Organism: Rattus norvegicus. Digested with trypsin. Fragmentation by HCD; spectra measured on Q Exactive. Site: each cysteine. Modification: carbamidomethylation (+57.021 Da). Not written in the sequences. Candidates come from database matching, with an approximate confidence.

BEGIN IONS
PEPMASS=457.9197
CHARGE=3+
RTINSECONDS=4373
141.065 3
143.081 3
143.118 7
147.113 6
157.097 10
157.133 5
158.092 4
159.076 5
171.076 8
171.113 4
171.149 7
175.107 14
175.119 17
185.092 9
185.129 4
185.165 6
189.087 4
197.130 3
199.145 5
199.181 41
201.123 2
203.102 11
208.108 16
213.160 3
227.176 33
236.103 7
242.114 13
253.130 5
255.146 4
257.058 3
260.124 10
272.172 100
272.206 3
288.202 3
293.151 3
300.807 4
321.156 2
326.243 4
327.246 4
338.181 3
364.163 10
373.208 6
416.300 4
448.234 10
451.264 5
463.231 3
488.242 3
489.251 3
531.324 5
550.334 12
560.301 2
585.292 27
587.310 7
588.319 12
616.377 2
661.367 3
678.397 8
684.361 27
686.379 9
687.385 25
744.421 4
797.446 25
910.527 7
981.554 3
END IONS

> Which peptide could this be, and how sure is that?
TTTSAIIVHCLR
Confidence in the match: 99%
Alternatives: nothing close

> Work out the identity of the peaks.
y(1)+ at 175.12 | y(2)+ at 288.20 | y(3)+ at 448.23 | y(4)+ at 585.29 | y(4)++ at 293.15 | y(5)+ at 684.36 | y(6)+ at 797.45 | y(7)+ at 910.53 | y(8)+ at 981.55 | b(2)+ at 203.10 | y(1)-NH3+ at 158.09 | b(2)-H2O+ at 185.09 | a(2)+ at 175.11 | internal TSA-H2O at 242.11 | internal TSA at 260.12 | internal IIV at 326.24 | internal TSAI at 373.21

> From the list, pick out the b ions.
b2.

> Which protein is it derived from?
Liver carboxylesterase B-1 (Q63010), residues 275 to 286; number of other genes with the same peptide: 3.